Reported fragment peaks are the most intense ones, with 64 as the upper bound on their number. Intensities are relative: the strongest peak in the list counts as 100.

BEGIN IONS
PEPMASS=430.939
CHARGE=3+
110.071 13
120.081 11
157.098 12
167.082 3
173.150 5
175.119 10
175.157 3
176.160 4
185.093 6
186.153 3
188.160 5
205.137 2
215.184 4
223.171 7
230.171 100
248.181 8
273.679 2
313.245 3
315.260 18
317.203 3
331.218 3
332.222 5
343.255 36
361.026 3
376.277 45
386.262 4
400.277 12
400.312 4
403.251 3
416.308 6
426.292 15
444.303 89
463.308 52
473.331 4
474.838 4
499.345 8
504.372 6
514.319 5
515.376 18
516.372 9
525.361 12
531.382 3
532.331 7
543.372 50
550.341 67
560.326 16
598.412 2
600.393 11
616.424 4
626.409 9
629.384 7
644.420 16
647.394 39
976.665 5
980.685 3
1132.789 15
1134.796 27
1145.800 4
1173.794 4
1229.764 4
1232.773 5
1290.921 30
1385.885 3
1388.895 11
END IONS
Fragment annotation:
376.28 y1+ +K[TMT6plex]
463.31 y2+ +S
550.34 y3+ +S
647.39 y4+ +P
343.26 b1+ +[TMT6plex]-I
444.30 b2+ +T
543.37 b3+ +V
644.42 b4+ +T
532.33 y3-H2O+
629.38 y4-H2O+
426.29 b2-H2O+
525.36 b3-H2O+
626.41 b4-H2O+
315.26 a1+
416.31 a2+
515.38 a3+
616.42 a4+
157.10 int PS-CO
167.08 int PS-H2O
185.09 int PS
230.17 intact tag
Top candidate: [TMT6plex]-ITVTPSSK[TMT6plex]
Reliability: 99%
Elemental formula: C52[13C]8H105N11[15N]2O17
Theoretical neutral mass: 1289.7960 Da
Matched intensity: 68%
Observed mass: 1289.795 Da

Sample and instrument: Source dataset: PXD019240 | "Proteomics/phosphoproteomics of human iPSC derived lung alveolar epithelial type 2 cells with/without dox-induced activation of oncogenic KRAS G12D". The sample was obtained from Homo sapiens. Human iPSC-derived alveolar epithelial type 2 cells (iAEC2s) engineered with a doxycycline-inducible oncogenic KRAS G12D cassette were used to model the earliest events of lung adenocarcinoma initiation. Dox-exposed and vehicle-exposed cells were compared by TMT-labelled deep proteomics and phosphoproteomics; all eight samples were pooled in one TMT set, so every run holds both conditions. Conditions of this sample: strain: iPSC line with NKX2-1 GFP and SFTPC tdTomato reporters; material: iPSC-derived alveolar epithelial type 2 cells; genotype: doxycycline-inducible KRAS G12D in AAVS1; extract: whole proteome; tmt mix: doxycycline vs vehicle. Digested with trypsin. For these measurements the instrument was Q Exactive HF-X. Fragment m/z values are singly charged equivalents where a charge could be assigned, and as recorded otherwise.